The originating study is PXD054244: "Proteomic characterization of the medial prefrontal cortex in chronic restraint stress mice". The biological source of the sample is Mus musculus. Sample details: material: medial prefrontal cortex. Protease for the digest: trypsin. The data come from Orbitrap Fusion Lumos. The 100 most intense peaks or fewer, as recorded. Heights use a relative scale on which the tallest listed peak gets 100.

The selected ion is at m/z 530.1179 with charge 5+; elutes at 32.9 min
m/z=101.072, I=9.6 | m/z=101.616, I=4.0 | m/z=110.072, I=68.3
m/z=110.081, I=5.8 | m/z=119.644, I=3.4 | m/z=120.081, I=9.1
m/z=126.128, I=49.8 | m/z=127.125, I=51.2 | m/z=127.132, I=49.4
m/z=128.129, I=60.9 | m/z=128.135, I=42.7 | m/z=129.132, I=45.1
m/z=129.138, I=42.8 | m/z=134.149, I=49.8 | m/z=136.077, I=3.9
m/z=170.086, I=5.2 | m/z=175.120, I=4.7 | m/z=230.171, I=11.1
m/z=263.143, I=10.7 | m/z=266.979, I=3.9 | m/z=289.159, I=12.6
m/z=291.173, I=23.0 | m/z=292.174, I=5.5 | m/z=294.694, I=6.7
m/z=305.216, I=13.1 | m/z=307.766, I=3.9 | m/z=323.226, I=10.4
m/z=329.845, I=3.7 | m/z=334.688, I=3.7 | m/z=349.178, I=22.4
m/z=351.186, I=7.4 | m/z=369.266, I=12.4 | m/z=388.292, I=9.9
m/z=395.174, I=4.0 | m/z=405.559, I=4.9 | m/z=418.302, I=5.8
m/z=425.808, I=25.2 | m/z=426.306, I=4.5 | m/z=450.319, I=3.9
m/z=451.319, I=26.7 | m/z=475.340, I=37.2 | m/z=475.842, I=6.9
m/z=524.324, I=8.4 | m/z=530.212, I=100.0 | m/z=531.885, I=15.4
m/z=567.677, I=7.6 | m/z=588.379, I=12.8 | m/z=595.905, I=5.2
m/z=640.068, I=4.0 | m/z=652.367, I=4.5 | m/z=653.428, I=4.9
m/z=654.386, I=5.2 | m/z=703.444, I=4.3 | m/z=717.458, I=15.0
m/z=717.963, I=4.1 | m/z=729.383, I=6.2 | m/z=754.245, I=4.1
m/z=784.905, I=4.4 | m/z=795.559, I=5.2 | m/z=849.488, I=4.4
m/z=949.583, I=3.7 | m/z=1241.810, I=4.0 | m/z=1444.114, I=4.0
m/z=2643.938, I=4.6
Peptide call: [TMTpro]-K[TMTpro]LVLQNGAHEVFNHK[TMTpro]
Match confidence: strong, 90%
Modifications: a TMTpro tag on the N-terminus, a TMTpro tag on K1 and a TMTpro tag on K15 | Explained intensity: 64% | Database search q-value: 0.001 | Organism: Mus musculus | Neutral mass: 2645.553 Da | Order not fixed by the main ion series: N6-A8, H9-V11, F12-N13
Peak labels: 101.072 = immonium Q, 110.072 = immonium H, 120.081 = immonium F, 126.128 = tag reporter, 127.125 = tag reporter, 127.132 = tag reporter, 128.129 = tag reporter, 128.135 = tag reporter, 129.132 = tag reporter, 129.138 = tag reporter, 134.149 = tag reporter, 294.694 = y2++, 305.216 = tag ion, 369.266 = b1++, 405.559 = y7+++, 425.808 = b2++, 426.306 = b2++ 13C, 451.319 = y1+, 475.340 = b3++, 475.842 = b3++ 13C, 531.885 = b4++, 588.379 = y2+, 595.905 = b5++, 849.488 = y4+